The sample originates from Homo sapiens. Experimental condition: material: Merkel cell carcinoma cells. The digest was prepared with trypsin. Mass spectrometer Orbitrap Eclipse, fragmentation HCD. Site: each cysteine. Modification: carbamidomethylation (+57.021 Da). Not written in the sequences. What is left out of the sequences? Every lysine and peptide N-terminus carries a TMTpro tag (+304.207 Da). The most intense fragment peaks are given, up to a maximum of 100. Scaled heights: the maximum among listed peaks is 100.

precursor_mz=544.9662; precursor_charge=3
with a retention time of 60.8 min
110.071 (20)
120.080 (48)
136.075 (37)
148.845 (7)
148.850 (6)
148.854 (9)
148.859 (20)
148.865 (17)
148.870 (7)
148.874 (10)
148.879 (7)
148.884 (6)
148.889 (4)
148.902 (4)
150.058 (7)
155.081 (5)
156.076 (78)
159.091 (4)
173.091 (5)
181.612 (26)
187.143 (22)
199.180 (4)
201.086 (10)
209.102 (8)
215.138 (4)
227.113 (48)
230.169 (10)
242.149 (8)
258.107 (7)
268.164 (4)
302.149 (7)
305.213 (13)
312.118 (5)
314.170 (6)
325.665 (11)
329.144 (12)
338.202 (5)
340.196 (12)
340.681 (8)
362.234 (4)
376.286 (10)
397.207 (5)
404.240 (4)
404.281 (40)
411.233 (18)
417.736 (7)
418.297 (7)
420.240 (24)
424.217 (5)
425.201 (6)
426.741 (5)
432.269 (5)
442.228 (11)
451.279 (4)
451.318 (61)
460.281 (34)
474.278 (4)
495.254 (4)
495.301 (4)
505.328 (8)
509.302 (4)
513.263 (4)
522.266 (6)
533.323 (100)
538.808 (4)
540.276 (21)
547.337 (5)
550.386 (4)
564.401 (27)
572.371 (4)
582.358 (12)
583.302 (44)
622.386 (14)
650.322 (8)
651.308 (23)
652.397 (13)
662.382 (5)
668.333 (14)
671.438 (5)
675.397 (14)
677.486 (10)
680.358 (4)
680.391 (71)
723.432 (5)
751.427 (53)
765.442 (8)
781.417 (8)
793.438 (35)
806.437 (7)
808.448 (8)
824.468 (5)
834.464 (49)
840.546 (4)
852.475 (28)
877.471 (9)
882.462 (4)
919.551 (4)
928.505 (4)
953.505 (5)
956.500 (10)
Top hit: VEFATLQEALAH
Reliability: high
Modified residues: only the fixed ones
Monoisotopic mass: 1631.8844 Da
Precursor error: -4.6 ppm
Matched intensity: 56%
Bond coverage: 11 of 11
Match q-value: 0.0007
Protein: Nuclear mitotic apparatus protein 1 (NUMA1, Q14980)
Organism: Homo sapiens
Measured neutral mass: 1631.877 Da
Cleavage: one end was not made by the enzyme
Residues whose order the peaks leave open: none
Ion assignments: y1 +H at 156.076 | y2 +A at 227.113 | y3 +L at 340.196 | y4 +A at 411.233 | y5 +E at 540.276 | y6 +Q at 668.333 | y7 +L at 781.417 | y8 +T at 882.462 | y9 +A at 953.505 | b1 +V at 404.281 | b2 +E at 533.323 | b3 +F at 680.391 | b4 +A at 751.427 | b5 +T at 852.475 | y2-H2O at 209.102 | y5-H2O at 522.266 | y6-H2O at 650.322 | y6-NH3 at 651.308 | y6-H2O(2+) at 325.665 | b3-H2O at 662.382 | b5-H2O at 834.464 | a1 at 376.286 | a2 at 505.328 | a3 at 652.397 | a4 at 723.432 | internal-AT-H2O at 155.081 | internal-AT at 173.091 | internal-TL-CO at 187.143 | internal-EA at 201.086 | internal-TL at 215.138 | internal-LQ at 242.149 | internal-QE at 258.107 | internal-EAL at 314.170 | internal-QEA at 329.144 | internal-LQEA at 442.228 | H immonium at 110.071 | F immonium at 120.080 | cleaved tag at 305.213